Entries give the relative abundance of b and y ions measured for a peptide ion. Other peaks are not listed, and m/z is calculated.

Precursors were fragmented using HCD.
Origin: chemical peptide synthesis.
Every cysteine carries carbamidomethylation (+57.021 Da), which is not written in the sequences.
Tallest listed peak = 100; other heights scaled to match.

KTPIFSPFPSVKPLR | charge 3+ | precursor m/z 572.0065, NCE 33
Mz:175.119; y:22; assignment:y1
Mz:193.132; y:1; assignment:y3^2
Mz:230.150; y:30; assignment:b2
Mz:257.179; y:3; assignment:y4^2
Mz:288.203; y:3; assignment:y2
Mz:294.181; y:6; assignment:b5^2
Mz:306.713; y:1; assignment:y5^2
Mz:327.203; y:1; assignment:b3
Mz:337.697; y:3; assignment:b6^2
Mz:350.229; y:6; assignment:y6^2
Mz:385.256; y:36; assignment:y3
Mz:398.756; y:100; assignment:y7^2
Mz:440.287; y:3; assignment:b4
Mz:472.290; y:8; assignment:y8^2
Mz:513.351; y:20; assignment:y4
Mz:520.816; y:54; assignment:y9^2
Mz:564.332; y:42; assignment:y10^2
Mz:587.355; y:3; assignment:b5
Mz:612.419; y:13; assignment:y5
Mz:637.866; y:56; assignment:y11^2
Mz:674.387; y:15; assignment:b6
Mz:694.408; y:12; assignment:y12^2
Mz:699.451; y:21; assignment:y6
Mz:742.935; y:45; assignment:y13^2
Mz:771.440; y:2; assignment:b7
Mz:793.459; y:5; assignment:y14^2
Mz:796.504; y:88; assignment:y7
Mz:918.508; y:6; assignment:b8
Mz:943.572; y:8; assignment:y8
Mz:1040.625; y:36; assignment:y9
Mz:1127.657; y:16; assignment:y10
Mz:1274.726; y:9; assignment:y11

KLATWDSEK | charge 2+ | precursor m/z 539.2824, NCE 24
Mz:147.113; y:14; assignment:y1
Mz:242.186; y:17; assignment:b2
Mz:276.155; y:1; assignment:y2
Mz:313.223; y:5; assignment:b3
Mz:363.187; y:27; assignment:y3
Mz:414.271; y:2; assignment:b4
Mz:478.214; y:4; assignment:y4
Mz:600.350; y:2; assignment:b5
Mz:664.294; y:10; assignment:y5
Mz:715.377; y:21; assignment:b6
Mz:765.341; y:22; assignment:y6
Mz:802.409; y:2; assignment:b7
Mz:836.378; y:100; assignment:y7
Mz:931.452; y:16; assignment:b8
Mz:949.463; y:82; assignment:y8

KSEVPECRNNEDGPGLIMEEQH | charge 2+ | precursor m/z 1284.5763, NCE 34
Mz:156.077; y:100; assignment:y1
Mz:284.135; y:24; assignment:y2
Mz:345.177; y:10; assignment:b3
Mz:413.178; y:32; assignment:y3
Mz:444.245; y:29; assignment:b4
Mz:542.221; y:35; assignment:y4
Mz:670.341; y:10; assignment:b6
Mz:673.261; y:67; assignment:y5
Mz:729.818; y:7; assignment:b12^2
Mz:786.345; y:26; assignment:y6
Mz:835.365; y:7; assignment:b15^2
Mz:891.907; y:34; assignment:b16^2
Mz:899.429; y:5; assignment:y7
Mz:948.449; y:25; assignment:b17^2
Mz:956.451; y:6; assignment:y8
Mz:986.472; y:6; assignment:b8
Mz:1013.970; y:7; assignment:b18^2
Mz:1053.503; y:14; assignment:y9
Mz:1062.957; y:34; assignment:y18^2
Mz:1078.491; y:11; assignment:b19^2
Mz:1100.515; y:5; assignment:b9
Mz:1110.525; y:60; assignment:y10
Mz:1112.491; y:12; assignment:y19^2
Mz:1143.012; y:16; assignment:b20^2
Mz:1207.042; y:21; assignment:b21^2
Mz:1214.558; y:5; assignment:b10
Mz:1220.529; y:11; assignment:y21^2
Mz:1343.601; y:10; assignment:b11
Mz:1458.628; y:34; assignment:b12

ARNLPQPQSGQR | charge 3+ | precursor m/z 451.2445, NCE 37
Mz:175.119; y:13; assignment:y1
Mz:228.146; y:7; assignment:b2
Mz:276.666; y:16; assignment:b5^2
Mz:303.178; y:2; assignment:y2
Mz:336.675; y:9; assignment:y6^2
Mz:340.696; y:2; assignment:b6^2
Mz:342.188; y:42; assignment:b3
Mz:360.199; y:10; assignment:y3
Mz:447.231; y:42; assignment:y4
Mz:455.272; y:100; assignment:b4
Mz:552.325; y:4; assignment:b5
Mz:575.290; y:18; assignment:y5
Mz:672.342; y:86; assignment:y6
Mz:680.384; y:26; assignment:b6
Mz:777.437; y:1; assignment:b7
Mz:800.401; y:1; assignment:y7

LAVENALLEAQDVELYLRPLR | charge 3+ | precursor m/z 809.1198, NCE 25
Mz:185.128; y:48; assignment:b2
Mz:284.197; y:25; assignment:b3
Mz:413.239; y:12; assignment:b4
Mz:527.282; y:14; assignment:b5
Mz:598.320; y:19; assignment:b6
Mz:701.396; y:19; assignment:y11^2
Mz:711.404; y:10; assignment:b7
Mz:736.915; y:40; assignment:y12^2
Mz:801.436; y:91; assignment:y13^2
Mz:857.978; y:100; assignment:y14^2
Mz:914.520; y:99; assignment:y15^2
Mz:950.039; y:57; assignment:y16^2
Mz:1007.060; y:57; assignment:y17^2
Mz:1071.581; y:80; assignment:y18^2
Mz:1121.115; y:44; assignment:y19^2

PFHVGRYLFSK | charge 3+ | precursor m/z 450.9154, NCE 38
Mz:147.113; y:90; assignment:y1
Mz:234.145; y:73; assignment:y2
Mz:245.128; y:17; assignment:b2
Mz:347.693; y:21; assignment:b6^2
Mz:381.213; y:23; assignment:y3
Mz:382.187; y:20; assignment:b3
Mz:429.224; y:30; assignment:b7^2
Mz:435.745; y:7; assignment:y7^2
Mz:485.279; y:32; assignment:y8^2
Mz:485.767; y:22; assignment:b8^2
Mz:494.297; y:8; assignment:y4
Mz:553.809; y:68; assignment:y9^2
Mz:559.301; y:7; assignment:b9^2
Mz:627.343; y:8; assignment:y10^2
Mz:857.442; y:11; assignment:b7
Mz:870.483; y:87; assignment:y7
Mz:969.552; y:100; assignment:y8

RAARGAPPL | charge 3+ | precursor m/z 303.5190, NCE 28
Mz:228.146; y:1; assignment:b2
Mz:229.155; y:2; assignment:y2
Mz:256.656; y:8; assignment:b5^2
Mz:292.175; y:100; assignment:b6^2
Mz:340.701; y:11; assignment:b7^2
Mz:341.206; y:3; assignment:y7^2
Mz:389.228; y:1; assignment:b8^2
Mz:512.305; y:1; assignment:b5

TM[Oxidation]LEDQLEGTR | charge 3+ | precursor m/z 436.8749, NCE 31
Mz:175.119; y:100; assignment:y1
Mz:249.090; y:45; assignment:b2
Mz:333.188; y:53; assignment:y3
Mz:362.174; y:22; assignment:b3
Mz:462.231; y:92; assignment:y4
Mz:491.217; y:33; assignment:b4
Mz:575.315; y:22; assignment:y5
Mz:606.244; y:30; assignment:b5
Mz:734.303; y:12; assignment:b6

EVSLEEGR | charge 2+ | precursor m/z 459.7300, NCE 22
Mz:175.119; y:3; assignment:y1
Mz:229.118; y:24; assignment:b2
Mz:232.140; y:19; assignment:y2
Mz:245.616; y:1; assignment:y4^2
Mz:302.158; y:11; assignment:y5^2
Mz:316.150; y:2; assignment:b3
Mz:345.674; y:32; assignment:y6^2
Mz:361.183; y:43; assignment:y3
Mz:395.209; y:2; assignment:y7^2
Mz:429.234; y:1; assignment:b4
Mz:490.226; y:100; assignment:y4
Mz:558.277; y:1; assignment:b5
Mz:603.310; y:22; assignment:y5
Mz:690.342; y:98; assignment:y6